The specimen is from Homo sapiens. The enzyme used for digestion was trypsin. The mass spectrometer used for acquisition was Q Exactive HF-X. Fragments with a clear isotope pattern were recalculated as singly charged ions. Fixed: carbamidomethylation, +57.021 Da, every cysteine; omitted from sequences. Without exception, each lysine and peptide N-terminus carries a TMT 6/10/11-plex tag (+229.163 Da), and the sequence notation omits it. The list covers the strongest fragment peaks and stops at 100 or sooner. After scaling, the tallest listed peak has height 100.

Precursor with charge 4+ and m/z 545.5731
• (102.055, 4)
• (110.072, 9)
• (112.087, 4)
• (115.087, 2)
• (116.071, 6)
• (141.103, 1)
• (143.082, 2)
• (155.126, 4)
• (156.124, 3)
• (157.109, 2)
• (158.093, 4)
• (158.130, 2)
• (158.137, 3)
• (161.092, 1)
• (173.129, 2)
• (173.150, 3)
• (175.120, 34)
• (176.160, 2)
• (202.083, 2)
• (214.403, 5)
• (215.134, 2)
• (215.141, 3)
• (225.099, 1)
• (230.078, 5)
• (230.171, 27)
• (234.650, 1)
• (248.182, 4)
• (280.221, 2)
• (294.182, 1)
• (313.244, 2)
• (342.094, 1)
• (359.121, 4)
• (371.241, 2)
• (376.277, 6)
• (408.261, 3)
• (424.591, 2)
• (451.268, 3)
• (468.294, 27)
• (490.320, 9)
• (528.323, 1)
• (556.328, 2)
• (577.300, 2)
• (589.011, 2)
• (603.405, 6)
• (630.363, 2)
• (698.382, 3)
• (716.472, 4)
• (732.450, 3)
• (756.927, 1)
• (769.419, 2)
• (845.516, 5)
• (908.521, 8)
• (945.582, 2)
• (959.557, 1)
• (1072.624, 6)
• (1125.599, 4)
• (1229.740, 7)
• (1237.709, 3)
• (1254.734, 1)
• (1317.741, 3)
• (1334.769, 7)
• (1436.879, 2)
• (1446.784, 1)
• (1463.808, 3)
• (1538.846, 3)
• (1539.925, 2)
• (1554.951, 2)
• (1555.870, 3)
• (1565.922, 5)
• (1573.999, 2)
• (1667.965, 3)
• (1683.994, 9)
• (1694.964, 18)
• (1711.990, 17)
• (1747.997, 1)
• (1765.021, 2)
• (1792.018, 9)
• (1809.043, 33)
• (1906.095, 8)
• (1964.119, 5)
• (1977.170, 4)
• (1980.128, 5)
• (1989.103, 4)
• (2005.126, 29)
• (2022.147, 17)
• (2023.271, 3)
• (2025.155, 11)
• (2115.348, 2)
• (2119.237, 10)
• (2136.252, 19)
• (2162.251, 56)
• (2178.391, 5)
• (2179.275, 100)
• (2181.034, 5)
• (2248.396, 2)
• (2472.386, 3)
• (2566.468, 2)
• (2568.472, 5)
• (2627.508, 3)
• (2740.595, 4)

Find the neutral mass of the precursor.
By the relation M = (m/z − 1.00728) × 4, M is 2178.263 Da.

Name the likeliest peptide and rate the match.
KEENRRPLTEPPVR, 99%

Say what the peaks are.
2179.28 = precursor, 175.12 = y1, 1809.04 = b11, 468.29 = y4, 230.17 = cleaved tag, 1694.96 = b10-NH3, 1711.99 = b10, 1792.02 = b11-NH3, 1683.99 = a10, 1906.10 = b12, 908.52 = y8, 1334.77 = y11, 845.52 = b3, 1565.92 = b9-NH3, 716.47 = b2, 158.09 = y1-NH3, 102.06 = imm(E), 112.09 = imm(R-NH3), 451.27 = y4-NH3, 1317.74 = y11-NH3, 732.45 = b8-H2O++, 698.38 = y6, 1463.81 = y12, 371.24 = y3, 424.59 = b6+++, 157.11 = y1-H2O, 1446.78 = y12-NH3, 528.32 = b9+++, 1254.73 = b6-NH3, 294.18 = int. PPV, 959.56 = b4, 234.65 = y4++